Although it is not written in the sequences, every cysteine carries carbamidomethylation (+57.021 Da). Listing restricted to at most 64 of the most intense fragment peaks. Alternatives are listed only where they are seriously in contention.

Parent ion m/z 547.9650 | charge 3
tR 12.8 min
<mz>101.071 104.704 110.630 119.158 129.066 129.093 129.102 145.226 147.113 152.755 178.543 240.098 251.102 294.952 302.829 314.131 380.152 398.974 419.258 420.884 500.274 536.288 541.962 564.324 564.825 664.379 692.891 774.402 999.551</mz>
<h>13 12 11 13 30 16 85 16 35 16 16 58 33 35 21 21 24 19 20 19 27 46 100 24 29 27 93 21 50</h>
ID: EQGTVKPKEEVQAAK (90%)
Chemical formula: C70H120N20O25
Precursor mass error: -0.1 ppm
Share of listed intensity explained: 60%
Cleavages seen: 6 of 14
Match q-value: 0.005
Order not fixed by the main ion series: E1-Q2, T4-V5, P7-K8, E9-A14
Labelled peaks: [(147.113, "y1"), (774.402, "y7"), (999.551, "y9"), (500.274, "y9^2"), (564.324, "y10^2"), (664.379, "y12^2"), (692.891, "y13^2"), (129.102, "y1-18"), (240.098, "b2-18"), (541.962, "p-18^3"), (101.071, "imm. Q"), (564.825, "y10^2 iso1")]

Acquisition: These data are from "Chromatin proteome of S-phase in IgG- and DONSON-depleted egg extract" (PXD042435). Biological source: Xenopus laevis. Sample details: material: egg extract replicating chromatin; fraction: band 04. The proteins underwent trypsin digestion. Run on Orbitrap Fusion Lumos.